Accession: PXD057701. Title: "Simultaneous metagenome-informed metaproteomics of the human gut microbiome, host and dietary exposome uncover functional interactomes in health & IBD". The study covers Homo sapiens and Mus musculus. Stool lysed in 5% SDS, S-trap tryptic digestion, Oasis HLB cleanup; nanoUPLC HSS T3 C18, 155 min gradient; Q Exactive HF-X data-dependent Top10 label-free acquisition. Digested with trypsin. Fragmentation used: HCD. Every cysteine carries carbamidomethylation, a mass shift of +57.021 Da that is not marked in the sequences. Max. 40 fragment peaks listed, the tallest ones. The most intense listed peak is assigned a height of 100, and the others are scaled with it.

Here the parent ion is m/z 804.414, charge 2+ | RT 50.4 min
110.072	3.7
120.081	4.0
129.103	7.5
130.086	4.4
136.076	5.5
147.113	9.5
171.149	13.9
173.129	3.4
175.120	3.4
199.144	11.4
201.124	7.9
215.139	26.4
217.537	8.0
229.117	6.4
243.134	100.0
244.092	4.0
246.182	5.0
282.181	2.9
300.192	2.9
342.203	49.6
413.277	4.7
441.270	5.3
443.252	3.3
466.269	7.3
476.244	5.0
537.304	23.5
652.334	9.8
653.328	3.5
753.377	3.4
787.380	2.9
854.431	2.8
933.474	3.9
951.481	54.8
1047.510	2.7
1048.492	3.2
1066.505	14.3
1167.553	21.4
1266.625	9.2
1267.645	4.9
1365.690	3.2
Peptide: LEVVTDPTTN(deam)AGYVK, probability 0.99
Chemical formula: C71H114N16O26 | Bonds covered: 12 of 14 | Species: Mus musculus | Order not shown by the fragments: L1-E2, G12-Y13
Fragment annotation: 147.113 [y1], 246.182 [y2], 466.269 [y4], 537.304 [y5], 652.334 [y6], 753.377 [y7], 854.431 [y8], 951.481 [y9], 476.244 [y9^2], 1066.505 [y10], 1167.553 [y11], 1266.625 [y12], 1365.690 [y13], 243.134 [b2], 342.203 [b3], 441.270 [b4], 129.103 [y1-H2O], 130.086 [y1-NH3], 933.474 [y9-H2O], 1048.492 [y10-H2O], 215.139 [a2], 413.277 [a4], 171.149 [int. VV-CO], 173.129 [int. VT-CO], 199.144 [int. VV], 201.124 [int. VT], 229.117 [int. EV], 244.092 [int. N(deam)AG], 282.181 [int. VVT-H2O], 300.192 [int. VVT], 136.076 [imm. Y]